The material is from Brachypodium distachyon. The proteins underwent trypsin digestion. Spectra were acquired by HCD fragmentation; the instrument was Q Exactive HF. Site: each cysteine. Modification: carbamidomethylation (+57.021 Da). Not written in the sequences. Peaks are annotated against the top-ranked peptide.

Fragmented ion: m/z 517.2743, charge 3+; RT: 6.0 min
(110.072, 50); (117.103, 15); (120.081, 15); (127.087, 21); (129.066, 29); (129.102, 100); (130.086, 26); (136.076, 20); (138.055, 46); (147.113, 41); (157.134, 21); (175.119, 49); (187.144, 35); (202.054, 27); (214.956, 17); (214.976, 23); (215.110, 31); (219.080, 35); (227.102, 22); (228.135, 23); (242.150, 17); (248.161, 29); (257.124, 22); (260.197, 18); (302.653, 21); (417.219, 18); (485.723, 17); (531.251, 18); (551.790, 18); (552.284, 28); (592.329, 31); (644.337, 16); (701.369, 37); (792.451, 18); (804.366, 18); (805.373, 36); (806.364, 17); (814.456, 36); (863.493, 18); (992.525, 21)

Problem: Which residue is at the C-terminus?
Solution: Lysine, K.

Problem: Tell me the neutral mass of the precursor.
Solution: 1548.801 Da, calculated as (m/z − 1.00728) × 3.

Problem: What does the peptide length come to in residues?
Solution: 15 amino acid residues.

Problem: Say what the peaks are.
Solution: 147.113 [y1] | 248.161 [y2] | 592.329 [y5] | 792.451 [y7] | 863.493 [y8] | 992.525 [y9] | 129.066 [b2] | 129.102 [y1-H2O] | 130.086 [y1-NH3] | 551.790 [y10-H2O++] | 552.284 [y10-NH3++]

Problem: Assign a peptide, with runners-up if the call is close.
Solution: AGSTIQEASISKETK (near certain)

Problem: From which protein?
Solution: Translation elongation factor P/YeiP central domain-containing protein (BRADI_4g25740v3, A0A2K2CQ92), residues 136 to 150.

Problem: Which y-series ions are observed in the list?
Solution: y1, y2, y5, y7, y8 and y9.

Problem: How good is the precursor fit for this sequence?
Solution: By calculation the m/z is 517.2738, which means an error of +1.0 ppm.